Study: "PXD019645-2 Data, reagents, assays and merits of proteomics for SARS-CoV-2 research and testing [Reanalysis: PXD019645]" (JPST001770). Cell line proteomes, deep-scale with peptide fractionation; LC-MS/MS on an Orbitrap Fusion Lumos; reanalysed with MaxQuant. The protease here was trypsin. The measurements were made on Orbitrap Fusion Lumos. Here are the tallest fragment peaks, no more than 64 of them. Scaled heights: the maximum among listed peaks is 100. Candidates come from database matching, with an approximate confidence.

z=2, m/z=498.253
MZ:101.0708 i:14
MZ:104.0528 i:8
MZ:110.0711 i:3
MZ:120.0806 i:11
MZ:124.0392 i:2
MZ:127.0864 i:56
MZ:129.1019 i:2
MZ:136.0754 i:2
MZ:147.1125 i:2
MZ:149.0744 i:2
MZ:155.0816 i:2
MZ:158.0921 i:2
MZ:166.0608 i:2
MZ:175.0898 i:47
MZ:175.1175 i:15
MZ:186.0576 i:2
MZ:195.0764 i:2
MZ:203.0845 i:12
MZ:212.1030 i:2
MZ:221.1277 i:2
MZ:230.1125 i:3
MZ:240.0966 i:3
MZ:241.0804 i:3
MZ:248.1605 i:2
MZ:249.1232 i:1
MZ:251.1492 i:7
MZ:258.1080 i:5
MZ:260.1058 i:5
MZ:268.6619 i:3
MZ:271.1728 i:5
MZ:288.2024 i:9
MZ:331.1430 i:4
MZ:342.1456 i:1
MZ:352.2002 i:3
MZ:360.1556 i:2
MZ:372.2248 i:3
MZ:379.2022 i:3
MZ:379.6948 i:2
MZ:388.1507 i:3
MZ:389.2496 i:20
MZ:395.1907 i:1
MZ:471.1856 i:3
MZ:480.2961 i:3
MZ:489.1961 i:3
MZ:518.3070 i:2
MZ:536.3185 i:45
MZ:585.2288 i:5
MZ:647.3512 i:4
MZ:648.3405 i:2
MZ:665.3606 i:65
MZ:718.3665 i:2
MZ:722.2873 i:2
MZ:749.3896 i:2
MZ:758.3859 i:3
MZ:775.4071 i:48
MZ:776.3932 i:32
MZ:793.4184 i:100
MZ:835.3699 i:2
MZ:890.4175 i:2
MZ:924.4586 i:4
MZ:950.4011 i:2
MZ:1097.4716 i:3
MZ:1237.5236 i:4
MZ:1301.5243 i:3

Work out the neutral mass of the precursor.
The neutral mass is 994.491 Da, from (m/z − 1.00728) × 2.

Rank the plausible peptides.
AMQEFTLR
Posterior probability: 0.99
Could also be: none close

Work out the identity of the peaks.
101.0708 = immonium Q | 104.0528 = immonium M | 120.0806 = immonium F | 158.0921 = y(1)-17 | 175.0898 = a(2) | 175.1175 = y(1) | 203.0845 = b(2) | 221.1277 = internal FT-28 | 230.1125 = internal QE-28 | 240.0966 = internal QE-18 | 249.1232 = internal FT | 258.1080 = internal QE | 260.1058 = internal MQ | 268.6619 = y(4)^2 | 271.1728 = y(2)-17 | 288.2024 = y(2) | 331.1430 = b(3) | 372.2248 = y(3)-17 | 389.2496 = y(3) | 518.3070 = y(4)-18 | 536.3185 = y(4) | 647.3512 = y(5)-18 | 665.3606 = y(5) | 775.4071 = y(6)-18 | 776.3932 = y(6)-17 | 793.4184 = y(6) | 924.4586 = y(7)

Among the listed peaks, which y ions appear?
y1, y2, y3, y4, y5, y6 and y7.